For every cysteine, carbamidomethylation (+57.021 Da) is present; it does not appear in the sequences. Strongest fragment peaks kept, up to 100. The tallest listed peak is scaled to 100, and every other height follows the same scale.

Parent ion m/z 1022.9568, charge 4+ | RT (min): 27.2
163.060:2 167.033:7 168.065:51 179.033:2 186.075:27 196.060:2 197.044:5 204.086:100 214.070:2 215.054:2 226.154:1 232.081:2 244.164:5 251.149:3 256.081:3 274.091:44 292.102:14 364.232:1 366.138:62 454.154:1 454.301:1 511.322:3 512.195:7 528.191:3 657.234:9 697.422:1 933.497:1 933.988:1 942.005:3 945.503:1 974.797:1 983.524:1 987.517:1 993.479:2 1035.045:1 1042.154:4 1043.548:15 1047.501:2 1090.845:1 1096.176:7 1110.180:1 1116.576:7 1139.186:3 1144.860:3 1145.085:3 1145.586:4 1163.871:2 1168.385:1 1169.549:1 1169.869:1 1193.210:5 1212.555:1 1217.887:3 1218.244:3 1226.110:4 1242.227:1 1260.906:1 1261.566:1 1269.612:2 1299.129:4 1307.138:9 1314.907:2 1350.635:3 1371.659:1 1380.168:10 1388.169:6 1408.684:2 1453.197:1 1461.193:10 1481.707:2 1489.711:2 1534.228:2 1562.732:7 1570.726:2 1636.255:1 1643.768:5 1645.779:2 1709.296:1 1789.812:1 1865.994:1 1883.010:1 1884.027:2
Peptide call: LHINHNNLTESVGPLPK with an N-glycan of about 2206 Da, composition not settled (highly likely)
Neutral mass: 4087.798 Da
Annotation: 168.065 = oxonium HexNAc-2H2O | 186.075 = oxonium HexNAc-H2O | 204.086 = oxonium HexNAc | 226.154 = y2-18 | 244.164 = y2 | 251.149 = b2 | 274.091 = oxonium NeuAc-H2O | 292.102 = oxonium NeuAc | 364.232 = b3 | 366.138 = oxonium HexHexNAc | 454.301 = y4 | 511.322 = y5 | 512.195 = oxonium HexHexNAcFuc | 528.191 = oxonium Hex2HexNAc | 657.234 = oxonium HexHexNAcNeuAc | 697.422 = y7 | 942.005 = Y0^2 | 1043.548 = Y1^2 | 1116.576 = Y1+Fuc^2 | 1145.085 = Y2^2 | 1145.586 = Y2^2 13C | 1226.110 = Y3^2 | 1307.138 = Y4^2 | 1388.169 = Y5^2 | 1883.010 = Y0 | 1884.027 = Y0 13C

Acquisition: Protease used: trypsin. Fragmentation was carried out by HCD.